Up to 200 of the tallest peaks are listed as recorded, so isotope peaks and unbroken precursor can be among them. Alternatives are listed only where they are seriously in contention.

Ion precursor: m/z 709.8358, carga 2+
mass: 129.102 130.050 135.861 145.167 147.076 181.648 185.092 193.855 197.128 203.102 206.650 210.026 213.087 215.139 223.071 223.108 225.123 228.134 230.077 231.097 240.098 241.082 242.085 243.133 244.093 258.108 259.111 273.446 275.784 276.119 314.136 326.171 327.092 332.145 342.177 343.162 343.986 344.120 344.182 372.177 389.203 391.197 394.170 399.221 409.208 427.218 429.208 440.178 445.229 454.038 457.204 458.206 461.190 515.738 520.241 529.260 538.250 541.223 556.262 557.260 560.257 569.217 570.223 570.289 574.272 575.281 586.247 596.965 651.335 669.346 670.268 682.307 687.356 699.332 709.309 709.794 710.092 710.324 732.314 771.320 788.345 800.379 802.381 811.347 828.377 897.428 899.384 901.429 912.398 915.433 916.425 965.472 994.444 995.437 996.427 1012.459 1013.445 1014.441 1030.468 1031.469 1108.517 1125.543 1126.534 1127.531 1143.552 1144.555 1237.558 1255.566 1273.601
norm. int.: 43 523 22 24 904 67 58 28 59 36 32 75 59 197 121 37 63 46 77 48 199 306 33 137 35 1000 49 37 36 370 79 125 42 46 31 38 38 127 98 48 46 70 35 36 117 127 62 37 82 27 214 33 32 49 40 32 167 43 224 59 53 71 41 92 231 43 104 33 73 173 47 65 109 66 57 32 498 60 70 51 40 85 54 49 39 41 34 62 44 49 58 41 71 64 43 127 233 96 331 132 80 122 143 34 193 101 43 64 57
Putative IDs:
1) ELTTEIDNNIEQ | near certain, 99%
Molecular formula: C58H95N15O26 | Calculated mass: 1417.6573 Da | Mass error: -0.2 ppm | Matched intensity: 64% | Protein: Keratin, type I cytoskeletal 10 (KRT10, P13645) | Protein positions: 346-357 | Species: Homo sapiens | Precursor neutral mass: 1417.657 Da | Order taken from the database: E1-L2
Annotation:
  130.050 y1-NH3
  147.076 y1
  185.092 internal TT-H2O
  203.102 internal TT
  213.087 internal TE-H2O
  215.139 a2
  225.123 b2-H2O
  228.134 internal NI
  230.077 internal DN
  231.097 internal TE
  243.133 b2
  258.108 y2-H2O
  259.111 y2-H2O 13C
  276.119 y2
  314.136 internal TTE-H2O
  326.171 b3-H2O
  332.145 internal TTE
  342.177 internal NNI
  343.162 internal IDN
  344.120 internal DNN
  344.182 b3
  372.177 y3-NH3
  389.203 y3
  427.218 b4-H2O
  445.229 b4
  457.204 internal IDNN
  458.206 internal IDNN 13C
  556.262 b5-H2O
  557.260 b5-H2O 13C
  574.272 b5
  669.346 b6-H2O
  687.356 b6
  732.314 y6
  802.381 b7
  828.377 y7-NH3
  916.425 b8
  1012.459 b9-H2O
  1013.445 b9-NH3
  1014.441 b9-NH3 13C
  1030.468 b9
  1031.469 b9 13C
  1125.543 b10-H2O
  1126.534 b10-NH3
  1127.531 b10-NH3 13C
  1143.552 b10
  1144.555 b10 13C
  1255.566 b11-NH3

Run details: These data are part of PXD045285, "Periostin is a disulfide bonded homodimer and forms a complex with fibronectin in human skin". The origin of the sample is Homo sapiens. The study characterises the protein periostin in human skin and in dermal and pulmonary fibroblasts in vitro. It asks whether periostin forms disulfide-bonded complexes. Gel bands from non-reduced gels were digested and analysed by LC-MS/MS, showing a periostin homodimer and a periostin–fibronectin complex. Experimental condition: material: dermal fibroblasts; fraction: gel band 2; extract: silver-stained gel band, in-gel tryptic digest. Cleavage enzyme: trypsin. Acquisition: HCD on Orbitrap Eclipse.